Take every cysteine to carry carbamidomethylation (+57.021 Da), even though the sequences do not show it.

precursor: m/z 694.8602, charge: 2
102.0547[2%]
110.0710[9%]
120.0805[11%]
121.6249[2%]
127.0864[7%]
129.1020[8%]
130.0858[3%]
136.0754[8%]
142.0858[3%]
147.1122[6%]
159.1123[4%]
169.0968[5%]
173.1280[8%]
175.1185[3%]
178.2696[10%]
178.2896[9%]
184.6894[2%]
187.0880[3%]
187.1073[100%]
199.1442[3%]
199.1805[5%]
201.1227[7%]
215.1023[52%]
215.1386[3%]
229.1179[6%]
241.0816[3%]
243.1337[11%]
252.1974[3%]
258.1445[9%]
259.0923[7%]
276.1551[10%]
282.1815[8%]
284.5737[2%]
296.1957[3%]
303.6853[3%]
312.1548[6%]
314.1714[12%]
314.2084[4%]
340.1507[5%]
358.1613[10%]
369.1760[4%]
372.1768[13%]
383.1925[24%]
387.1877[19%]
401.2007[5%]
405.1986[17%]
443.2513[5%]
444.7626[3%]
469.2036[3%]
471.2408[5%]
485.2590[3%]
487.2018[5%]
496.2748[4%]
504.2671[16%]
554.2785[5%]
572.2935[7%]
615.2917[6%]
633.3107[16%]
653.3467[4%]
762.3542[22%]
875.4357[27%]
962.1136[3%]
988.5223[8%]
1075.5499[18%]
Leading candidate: DVVSIIEEVEEK
Assignment confidence: firm
Runners-up: -
Chemical formula: C60H101N13O24 | Calculated mass: 1387.7082 Da | Share of listed intensity explained: 78% | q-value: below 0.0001 | Protein match: Neurosecretory protein VGF (VGF, O15240) | Organism: Homo sapiens | Precursor neutral mass: 1387.706 Da | Peptide ends: one end was not made by the enzyme | Order taken from the database: D1-V2
Peaks accounted for: y1 +K at 147.1122; y2 +E at 276.1551; y3 +E at 405.1986; y4 +V at 504.2671; y5 +E at 633.3107; y6 +E at 762.3542; y7 +I at 875.4357; y8 +I at 988.5223; y9 +S at 1075.5499; b2 +DV at 215.1023; b3 +V at 314.1714; b4 +S at 401.2007; y1-H2O at 129.1020; y1-NH3 at 130.0858; y2-H2O at 258.1445; y3-H2O at 387.1877; y5-H2O at 615.2917; b4-H2O at 383.1925; b5-H2O at 496.2748; a2 at 187.1073; int SI-CO at 173.1280; int VV at 199.1442; int SI at 201.1227; int IE-CO at 215.1386; int EV at 229.1179; int EE-H2O at 241.0816; int IE at 243.1337; int EE at 259.0923; int SII-H2O at 296.1957; int SII at 314.2084; int EEV-H2O at 340.1507; int EEV at 358.1613; int IEE at 372.1768; int SIIE at 443.2513; int IIEE at 485.2590; int EEVE at 487.2018; E immonium at 102.0547

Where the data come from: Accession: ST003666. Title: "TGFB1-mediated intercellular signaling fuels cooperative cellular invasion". Source species: Homo sapiens. Experimental condition: material: conditioned medium; strain: follower subpopulation. The enzyme used for digestion was trypsin. Precursors were fragmented using HCD; instrument: Thermo Orbitrap Fusion Lumos Tribrid.